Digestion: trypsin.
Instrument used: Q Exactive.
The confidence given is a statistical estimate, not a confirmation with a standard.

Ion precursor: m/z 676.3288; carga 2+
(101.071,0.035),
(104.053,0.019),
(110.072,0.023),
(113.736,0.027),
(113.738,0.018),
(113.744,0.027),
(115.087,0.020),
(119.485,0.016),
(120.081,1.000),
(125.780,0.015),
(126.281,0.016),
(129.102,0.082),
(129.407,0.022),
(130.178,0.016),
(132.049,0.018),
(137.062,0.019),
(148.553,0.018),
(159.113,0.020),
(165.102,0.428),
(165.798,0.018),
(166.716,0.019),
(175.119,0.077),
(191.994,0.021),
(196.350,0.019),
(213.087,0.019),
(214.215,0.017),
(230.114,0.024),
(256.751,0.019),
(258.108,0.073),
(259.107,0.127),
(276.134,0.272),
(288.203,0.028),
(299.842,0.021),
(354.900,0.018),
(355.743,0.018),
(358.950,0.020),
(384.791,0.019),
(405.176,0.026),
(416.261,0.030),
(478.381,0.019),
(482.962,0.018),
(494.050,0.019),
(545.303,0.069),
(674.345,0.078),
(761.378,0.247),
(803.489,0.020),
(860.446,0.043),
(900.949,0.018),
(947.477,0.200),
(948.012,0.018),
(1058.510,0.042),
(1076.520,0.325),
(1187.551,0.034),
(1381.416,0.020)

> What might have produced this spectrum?
FQESVSEEQLR
ID confidence: almost certain

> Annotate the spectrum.
175.119 = y1, 288.203 = y2, 416.261 = y3, 545.303 = y4, 674.345 = y5, 761.378 = y6, 860.446 = y7, 947.477 = y8, 1076.520 = y9, 276.134 = b2, 405.176 = b3, 1058.510 = y9-H2O, 1187.551 = y10-NH3, 259.107 = b2-NH3, 230.114 = int(QE-CO), 258.108 = int(QE), 101.071 = Q immonium, 120.081 = F immonium

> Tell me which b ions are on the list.
b2 and b3.

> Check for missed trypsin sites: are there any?
Count: 0.